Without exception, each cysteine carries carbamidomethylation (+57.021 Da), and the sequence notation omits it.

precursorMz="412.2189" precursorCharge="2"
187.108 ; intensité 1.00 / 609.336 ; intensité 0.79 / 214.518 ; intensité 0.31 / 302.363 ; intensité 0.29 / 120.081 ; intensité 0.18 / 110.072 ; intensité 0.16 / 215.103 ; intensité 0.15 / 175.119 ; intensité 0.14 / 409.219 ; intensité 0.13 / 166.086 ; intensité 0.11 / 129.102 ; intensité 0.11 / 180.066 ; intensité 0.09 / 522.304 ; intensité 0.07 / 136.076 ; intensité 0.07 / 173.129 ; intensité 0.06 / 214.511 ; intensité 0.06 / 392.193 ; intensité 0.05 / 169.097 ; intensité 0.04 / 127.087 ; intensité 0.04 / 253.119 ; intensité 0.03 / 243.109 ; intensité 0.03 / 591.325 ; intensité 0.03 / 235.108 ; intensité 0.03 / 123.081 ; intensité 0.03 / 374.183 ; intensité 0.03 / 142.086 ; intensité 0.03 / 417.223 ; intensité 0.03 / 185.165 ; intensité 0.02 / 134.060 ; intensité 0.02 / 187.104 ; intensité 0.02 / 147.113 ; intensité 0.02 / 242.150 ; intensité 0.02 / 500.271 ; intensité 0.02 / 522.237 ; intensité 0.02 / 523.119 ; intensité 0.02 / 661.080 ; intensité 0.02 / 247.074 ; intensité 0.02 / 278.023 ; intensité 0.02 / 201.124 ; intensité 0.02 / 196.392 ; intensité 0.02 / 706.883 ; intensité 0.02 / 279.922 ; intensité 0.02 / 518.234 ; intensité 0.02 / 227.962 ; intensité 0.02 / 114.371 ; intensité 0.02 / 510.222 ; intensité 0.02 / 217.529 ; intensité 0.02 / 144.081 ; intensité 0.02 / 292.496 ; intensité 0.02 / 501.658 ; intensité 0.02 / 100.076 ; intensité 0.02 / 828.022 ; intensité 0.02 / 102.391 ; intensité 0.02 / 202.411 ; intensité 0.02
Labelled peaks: immonium F at 120.081 | SL-CO internal at 173.129 | y1 at 175.119 | a2 at 187.108 | SL internal at 201.124 | b2 at 215.103 | SF internal at 235.108 | y3-NH3 at 392.193 | y3 at 409.219 | y4 at 522.304 | y5-H2O at 591.325 | y5 at 609.336
Match: DVSLSFR
Conf.: 90%
Alternatives: none
PTMs: none
Mass error: -0.4 ppm
Matched intensity: 57%
Bonds covered: 4 of 6
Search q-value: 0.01
Residues the ladder does not order: D1-V2, S5-F6

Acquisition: The analysed material came from Legionella pneumophila. For digestion, trypsin was used. Measured on Q Exactive (HCD).